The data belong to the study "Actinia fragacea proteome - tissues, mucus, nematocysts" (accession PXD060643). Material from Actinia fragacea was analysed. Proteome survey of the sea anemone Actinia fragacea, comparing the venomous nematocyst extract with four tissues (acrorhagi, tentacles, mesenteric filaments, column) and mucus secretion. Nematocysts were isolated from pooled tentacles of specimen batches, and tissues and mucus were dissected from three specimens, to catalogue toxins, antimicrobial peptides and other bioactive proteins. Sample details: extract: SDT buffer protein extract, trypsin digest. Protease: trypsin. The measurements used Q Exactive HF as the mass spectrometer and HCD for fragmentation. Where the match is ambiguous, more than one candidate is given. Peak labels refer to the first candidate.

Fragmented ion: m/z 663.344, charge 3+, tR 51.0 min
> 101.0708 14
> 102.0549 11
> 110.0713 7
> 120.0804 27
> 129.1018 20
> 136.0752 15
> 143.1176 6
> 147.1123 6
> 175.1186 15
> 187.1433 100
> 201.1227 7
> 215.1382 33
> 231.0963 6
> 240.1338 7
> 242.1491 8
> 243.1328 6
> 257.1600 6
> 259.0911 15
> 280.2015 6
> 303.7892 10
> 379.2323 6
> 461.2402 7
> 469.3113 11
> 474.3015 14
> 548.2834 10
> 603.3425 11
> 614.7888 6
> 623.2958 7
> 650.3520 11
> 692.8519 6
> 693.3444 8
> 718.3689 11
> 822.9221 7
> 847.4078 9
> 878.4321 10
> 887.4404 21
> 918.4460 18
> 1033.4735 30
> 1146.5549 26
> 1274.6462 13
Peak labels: 175.12 is y_1, 474.30 is y_4, 603.34 is y_5, 718.37 is y_6, 847.41 is y_7, 918.45 is y_8, 1033.47 is y_9, 1146.55 is y_10, 1274.65 is y_11, 822.92 is y_14++, 887.44 is y_15++, 215.14 is b_2, 693.34 is b_12++, 257.16 is y_2-NH3, 692.85 is y_12-H2O++, 878.43 is y_15-H2O++, 187.14 is a_2, 201.12 is int. SL, 231.10 is int. EE-CO, 242.15 is int. IQ, 243.13 is int. LE, 259.09 is int. EE, 101.07 is Imm-Q, 102.05 is Imm-E
Assignment: TLEEIQKLDAEDESLVR (almost certain)
Cleavages seen: 11 of 16
Measured neutral mass: 1987.010 Da